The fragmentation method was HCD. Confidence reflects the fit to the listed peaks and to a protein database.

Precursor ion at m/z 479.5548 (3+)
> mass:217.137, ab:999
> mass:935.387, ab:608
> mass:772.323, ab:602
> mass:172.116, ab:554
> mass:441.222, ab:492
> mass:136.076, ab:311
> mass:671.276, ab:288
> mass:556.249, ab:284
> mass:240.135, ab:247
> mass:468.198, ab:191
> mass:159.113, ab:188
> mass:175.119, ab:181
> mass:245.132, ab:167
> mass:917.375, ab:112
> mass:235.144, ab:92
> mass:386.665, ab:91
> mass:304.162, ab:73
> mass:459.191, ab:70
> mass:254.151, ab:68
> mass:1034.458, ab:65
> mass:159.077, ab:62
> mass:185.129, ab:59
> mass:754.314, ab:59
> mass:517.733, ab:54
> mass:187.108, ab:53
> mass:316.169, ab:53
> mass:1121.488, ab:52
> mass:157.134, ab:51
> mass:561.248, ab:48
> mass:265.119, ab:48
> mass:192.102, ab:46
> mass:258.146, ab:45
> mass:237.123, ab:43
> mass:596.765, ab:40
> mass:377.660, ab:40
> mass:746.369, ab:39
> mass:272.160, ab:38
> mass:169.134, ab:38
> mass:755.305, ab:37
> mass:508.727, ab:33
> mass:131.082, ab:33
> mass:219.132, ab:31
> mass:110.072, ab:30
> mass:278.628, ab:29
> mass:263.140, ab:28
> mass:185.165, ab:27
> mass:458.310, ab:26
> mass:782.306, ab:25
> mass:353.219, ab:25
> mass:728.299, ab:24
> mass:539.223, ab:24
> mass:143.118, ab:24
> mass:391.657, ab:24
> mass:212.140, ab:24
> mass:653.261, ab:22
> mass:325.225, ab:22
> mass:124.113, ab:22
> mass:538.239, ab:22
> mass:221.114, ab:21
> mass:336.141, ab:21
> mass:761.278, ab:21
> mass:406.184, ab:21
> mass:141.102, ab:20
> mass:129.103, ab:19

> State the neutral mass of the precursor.
The value is 1435.643 Da, the product of (m/z − 1.00728) and 3.

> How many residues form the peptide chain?
Residue count: 12.

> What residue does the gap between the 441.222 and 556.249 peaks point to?
A gap of 115.027 fits aspartate (D), residue mass 115.027.

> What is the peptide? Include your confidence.
MLASVYTDDHER (99%)

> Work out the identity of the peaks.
[(175.119, "y(1)"), (304.162, "y(2)"), (441.222, "y(3)"), (221.114, "y(3)^2"), (556.249, "y(4)"), (278.628, "y(4)^2"), (671.276, "y(5)"), (336.141, "y(5)^2"), (772.323, "y(6)"), (386.665, "y(6)^2"), (935.387, "y(7)"), (468.198, "y(7)^2"), (1034.458, "y(8)"), (517.733, "y(8)^2"), (1121.488, "y(9)"), (561.248, "y(9)^2"), (596.765, "y(10)^2"), (245.132, "b(2)"), (316.169, "b(3)"), (538.239, "y(4)-H2O"), (539.223, "y(4)-NH3"), (653.261, "y(5)-H2O"), (754.314, "y(6)-H2O"), (377.660, "y(6)-H2O^2"), (917.375, "y(7)-H2O"), (459.191, "y(7)-H2O^2"), (508.727, "y(8)-H2O^2"), (217.137, "a(2)"), (131.082, "internal AS-CO"), (157.134, "internal LA-CO"), (159.077, "internal AS"), (159.113, "internal SV-CO"), (185.129, "internal LA"), (187.108, "internal SV"), (235.144, "internal VY-CO"), (237.123, "internal YT-CO"), (240.135, "internal ASV-H2O"), (254.151, "internal LAS-H2O"), (258.146, "internal ASV"), (263.140, "internal VY"), (265.119, "internal YT"), (272.160, "internal LAS"), (110.072, "immonium H"), (136.076, "immonium Y")]